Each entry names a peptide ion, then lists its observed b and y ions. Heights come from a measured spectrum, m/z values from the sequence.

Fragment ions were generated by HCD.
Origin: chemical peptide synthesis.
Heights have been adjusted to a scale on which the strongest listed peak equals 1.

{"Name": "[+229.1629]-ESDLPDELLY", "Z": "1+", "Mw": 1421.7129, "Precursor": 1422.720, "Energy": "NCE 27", "MZ": [359.213, 446.245, 561.272, 674.356, 749.372, 771.409, 862.456, 886.436, 1015.478, 1128.562, 1241.646], "intensity": [0.08, 0.05, 0.70, 0.87, 0.09, 0.06, 0.05, 0.65, 0.58, 0.83, 1.00], "label": ["b1", "b2", "b3", "b4", "y6", "b5", "y7", "b6", "b7", "b8", "b9"]}

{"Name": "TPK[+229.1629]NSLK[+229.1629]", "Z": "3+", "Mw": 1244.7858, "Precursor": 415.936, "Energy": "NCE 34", "MZ": [199.108, 278.686, 335.708, 376.276, 379.224, 489.360, 524.350, 556.366, 572.876, 576.392, 690.435, 757.441], "intensity": [0.12, 0.12, 0.10, 1.00, 0.07, 0.58, 0.56, 0.06, 0.13, 0.29, 0.19, 0.03], "label": ["b2", "b3(2+)", "b4(2+)", "y1", "b5(2+)", "y2", "y5(2+)", "b3", "y6(2+)", "y3", "y4", "b5"]}

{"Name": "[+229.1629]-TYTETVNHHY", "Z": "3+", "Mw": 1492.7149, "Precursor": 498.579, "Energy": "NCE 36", "MZ": [182.081, 285.625, 319.140, 331.218, 456.199, 494.281, 570.242, 595.329, 669.310, 724.371, 770.358, 825.419, 899.401, 924.488, 1038.531], "intensity": [0.22, 0.03, 0.86, 0.68, 0.16, 1.00, 0.25, 0.76, 0.14, 0.75, 0.16, 0.26, 0.04, 0.04, 0.05], "label": ["y1", "y4(2+)", "y2", "b1", "y3", "b2", "y4", "b3", "y5", "b4", "y6", "b5", "y7", "b6", "b7"]}

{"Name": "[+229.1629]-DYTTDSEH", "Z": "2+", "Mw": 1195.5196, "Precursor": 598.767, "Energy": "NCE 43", "MZ": [156.077, 285.119, 345.197, 372.151, 508.260, 609.308, 710.356, 825.383, 912.415, 1041.457], "intensity": [1.00, 0.04, 0.35, 0.03, 0.16, 0.11, 0.04, 0.40, 0.11, 0.04], "label": ["y1", "y2", "b1", "y3", "b2", "b3", "b4", "b5", "b6", "b7"]}

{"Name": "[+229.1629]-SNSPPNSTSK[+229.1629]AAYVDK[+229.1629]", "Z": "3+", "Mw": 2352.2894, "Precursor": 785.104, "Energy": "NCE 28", "MZ": [317.202, 376.276, 431.245, 491.303, 518.277, 590.371, 615.330, 626.887, 670.403, 712.383, 729.901, 753.434, 764.443, 765.420, 800.938, 821.464, 824.472, 826.426, 869.991, 882.470, 895.509, 913.458, 918.517, 932.004, 962.033, 989.518, 1014.505, 1019.055, 1101.537, 1339.799, 1738.974], "intensity": [0.20, 1.00, 0.30, 0.26, 0.61, 0.22, 0.13, 0.09, 0.10, 0.03, 0.28, 0.38, 0.11, 0.25, 0.29, 0.03, 0.25, 0.11, 0.21, 0.18, 0.26, 0.09, 0.54, 0.12, 0.11, 0.35, 0.07, 0.11, 0.05, 0.05, 0.04], "label": ["b1", "y1", "b2", "y2", "b3", "y3", "b4", "y7(2+)", "y8(2+)", "b5", "b10(2+)", "y4", "y10(2+)", "b11(2+)", "b12(2+)", "y11(2+)", "y5", "b6", "y12(2+)", "b13(2+)", "y6", "b7", "y13(2+)", "b14(2+)", "y14(2+)", "b15(2+)", "b8", "y15(2+)", "b9", "y8", "y12"]}

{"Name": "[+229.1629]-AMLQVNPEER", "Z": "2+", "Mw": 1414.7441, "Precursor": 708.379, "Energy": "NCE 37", "MZ": [175.119, 301.207, 304.162, 432.248, 530.257, 545.332, 644.300, 673.390, 743.368, 772.459, 871.427, 886.502, 984.511, 1112.597, 1115.551, 1241.640], "intensity": [0.84, 0.60, 0.70, 0.64, 0.31, 0.48, 0.13, 1.00, 0.18, 0.42, 0.19, 0.49, 0.25, 0.09, 0.28, 0.14], "label": ["y1", "b1", "y2", "b2", "y4", "b3", "y5", "b4", "y6", "b5", "y7", "b6", "y8", "b8", "y9", "b9"]}

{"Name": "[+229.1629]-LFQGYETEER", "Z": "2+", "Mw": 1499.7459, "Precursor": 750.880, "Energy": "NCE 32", "MZ": [175.119, 304.162, 343.254, 490.323, 534.252, 618.381, 663.294, 675.403, 838.466, 883.379, 967.509, 1011.438, 1068.556, 1158.506, 1197.599, 1326.641], "intensity": [1.00, 0.81, 0.85, 0.43, 0.33, 0.39, 0.08, 0.37, 0.37, 0.38, 0.55, 0.26, 0.27, 0.97, 0.49, 0.40], "label": ["y1", "y2", "b1", "b2", "y4", "b3", "y5", "b4", "b5", "y7", "b6", "y8", "b7", "y9", "b8", "b9"]}

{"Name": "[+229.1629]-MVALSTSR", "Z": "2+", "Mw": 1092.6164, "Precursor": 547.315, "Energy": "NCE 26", "MZ": [175.119, 262.151, 361.211, 363.199, 450.231, 460.279, 634.352, 644.400, 731.432, 733.420, 832.480, 919.512], "intensity": [1.00, 0.08, 0.79, 0.08, 0.16, 0.46, 0.44, 0.52, 0.36, 0.69, 0.24, 0.30], "label": ["y1", "y2", "b1", "y3", "y4", "b2", "y6", "b4", "b5", "y7", "b6", "b7"]}